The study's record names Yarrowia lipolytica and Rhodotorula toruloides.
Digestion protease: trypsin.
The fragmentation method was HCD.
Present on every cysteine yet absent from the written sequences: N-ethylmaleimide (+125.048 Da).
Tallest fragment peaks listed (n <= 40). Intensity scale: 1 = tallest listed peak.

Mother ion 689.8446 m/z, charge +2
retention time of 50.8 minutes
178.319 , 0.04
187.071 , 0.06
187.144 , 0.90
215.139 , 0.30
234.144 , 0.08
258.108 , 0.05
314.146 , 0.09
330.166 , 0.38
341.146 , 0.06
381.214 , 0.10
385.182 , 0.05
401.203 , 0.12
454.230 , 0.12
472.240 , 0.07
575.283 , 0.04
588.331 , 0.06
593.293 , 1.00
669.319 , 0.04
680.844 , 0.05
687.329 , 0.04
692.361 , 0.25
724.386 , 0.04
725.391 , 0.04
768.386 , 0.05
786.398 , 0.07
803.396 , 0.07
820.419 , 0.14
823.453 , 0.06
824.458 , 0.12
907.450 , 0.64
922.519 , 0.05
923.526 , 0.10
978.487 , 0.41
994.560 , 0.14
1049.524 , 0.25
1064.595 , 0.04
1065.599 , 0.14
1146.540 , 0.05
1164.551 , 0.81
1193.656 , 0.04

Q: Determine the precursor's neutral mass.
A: M = (m/z − 1.00728) × 2 = 1377.675 Da.

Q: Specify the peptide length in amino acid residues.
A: 13 residues long.

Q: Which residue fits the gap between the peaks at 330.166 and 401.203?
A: A difference of 71.037 is observed; it matches alanine (A), residue mass 71.037.

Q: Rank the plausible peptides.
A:
1. TLDAASQVPDFSK	very high, 99%

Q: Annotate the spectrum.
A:
234.144 → y2 +SK
381.214 → y3 +F
593.293 → y5 +PD
692.361 → y6 +V
820.419 → y7 +Q
907.450 → y8 +S
454.230 → y8^2
978.487 → y9 +A
1049.524 → y10 +A
1164.551 → y11 +D
215.139 → b2 +TL
330.166 → b3 +D
401.203 → b4 +A
472.240 → b5 +A
687.329 → b7 +SQ
786.398 → b8 +V
575.283 → y5-18
803.396 → y7-17
1146.540 → y11-18
669.319 → b7-18
768.386 → b8-18
187.144 → a2
680.844 → p-18^2
187.071 → int. DA
258.108 → int. DAA
Probable co-eluting peptide: NAQAAVVVYDVTK/2 at m/z 689.37, with b3 314.146, b4 385.182, y6 724.386, y7 823.453, y8 922.519, y10 1064.595